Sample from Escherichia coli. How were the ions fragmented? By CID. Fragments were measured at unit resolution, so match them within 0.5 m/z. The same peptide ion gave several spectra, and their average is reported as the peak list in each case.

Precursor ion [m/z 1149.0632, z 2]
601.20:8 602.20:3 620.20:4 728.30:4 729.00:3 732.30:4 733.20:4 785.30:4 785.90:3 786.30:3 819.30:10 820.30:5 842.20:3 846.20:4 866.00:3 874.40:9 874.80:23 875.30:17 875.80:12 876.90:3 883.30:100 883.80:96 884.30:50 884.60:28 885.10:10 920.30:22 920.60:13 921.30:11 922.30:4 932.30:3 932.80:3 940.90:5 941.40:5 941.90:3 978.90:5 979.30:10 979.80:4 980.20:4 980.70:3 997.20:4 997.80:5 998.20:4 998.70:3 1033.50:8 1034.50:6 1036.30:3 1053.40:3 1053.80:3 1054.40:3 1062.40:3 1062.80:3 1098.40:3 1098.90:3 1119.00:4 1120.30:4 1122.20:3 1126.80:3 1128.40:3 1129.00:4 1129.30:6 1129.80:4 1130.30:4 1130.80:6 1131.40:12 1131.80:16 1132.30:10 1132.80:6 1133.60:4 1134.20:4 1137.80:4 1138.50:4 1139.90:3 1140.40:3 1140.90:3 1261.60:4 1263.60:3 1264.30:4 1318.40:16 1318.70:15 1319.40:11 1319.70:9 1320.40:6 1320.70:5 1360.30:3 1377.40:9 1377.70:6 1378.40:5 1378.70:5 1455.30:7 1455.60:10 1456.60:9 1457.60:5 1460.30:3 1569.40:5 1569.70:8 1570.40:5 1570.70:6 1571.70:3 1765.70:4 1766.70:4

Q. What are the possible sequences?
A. SSELDPVNHGDLITSMGQLQR
Estimated confidence: 0.99

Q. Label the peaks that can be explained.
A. 732.30 y_6+; 819.30 y_7+; 820.30 y_7+ 13C; 842.20 b_8+; 874.40 y_16-H2O++; 883.30 y_16++; 920.30 y_8+; 979.30 b_9+; 1033.50 y_9+; 1034.50 y_9+ 13C; 1036.30 b_10+; 1128.40 y_10-H2O+; 1261.60 y_11+; 1318.40 y_12+; 1377.40 b_13+; 1455.60 y_13+; 1456.60 y_13+ 13C; 1569.70 y_14+; 1765.70 y_16+; 1766.70 y_16+ 13C

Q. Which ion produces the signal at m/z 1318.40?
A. That's y_12+ at m/z 1318.40, in other words the last 12 residues (GDLITSMGQLQR), charge 1+.

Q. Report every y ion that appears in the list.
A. y6, y7, y8, y9, y11, y12, y13, y14 and y16.